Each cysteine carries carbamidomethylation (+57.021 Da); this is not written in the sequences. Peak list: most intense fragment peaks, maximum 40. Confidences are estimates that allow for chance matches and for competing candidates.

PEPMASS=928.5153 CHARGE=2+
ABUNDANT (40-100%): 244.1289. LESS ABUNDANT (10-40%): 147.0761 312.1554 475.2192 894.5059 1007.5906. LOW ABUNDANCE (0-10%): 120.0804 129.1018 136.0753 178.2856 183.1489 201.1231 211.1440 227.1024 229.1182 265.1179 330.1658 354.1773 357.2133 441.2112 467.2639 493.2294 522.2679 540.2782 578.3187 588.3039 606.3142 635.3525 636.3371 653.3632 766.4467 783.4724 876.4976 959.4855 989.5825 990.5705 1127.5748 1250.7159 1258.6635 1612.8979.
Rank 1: N(+0.98)ITYLPAGQSVLLQLPQ
Certainty: 98%
Could also be: none close
Mass error: +3.7 ppm | Intensity explained: 80% | Backbone bonds with an ion: 9 of 16 | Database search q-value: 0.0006 | Observed mass: 1855.016 Da | Residues the ladder does not order: N1-I2, P6-Q9, S10-L12, L13-Q14
Peak labels:
ion	m/z
imm(Y)	136.0753
y1	147.0761
internal LP-CO	183.1489
a2	201.1231
internal LP	211.1440
y2-NH3	227.1024
b2	229.1182
y2	244.1289
internal TY	265.1179
b3-H2O	312.1554
b3	330.1658
internal PAGQ	354.1773
y3	357.2133
internal PAGQS	441.2112
y4-H2O	467.2639
b4-H2O	475.2192
b4	493.2294
internal PAGQSV	540.2782
a5	578.3187
b5-H2O	588.3039
b5	606.3142
b9	959.4855
y9-H2O	1007.5906
b11-H2O	1127.5748
y12	1250.7159
b12	1258.6635
b15	1612.8979

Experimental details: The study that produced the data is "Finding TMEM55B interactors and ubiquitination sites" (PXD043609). Taxonomy: Homo sapiens. Recorded for this sample: strain: U2OS; material: cells; genotype: overexpression of TMEM55B-GFP; extract: GFP immunoprecipitation, gel bands. Proteins were subjected to digestion with trypsin. Instrument: Orbitrap Fusion Lumos (fragmentation by HCD).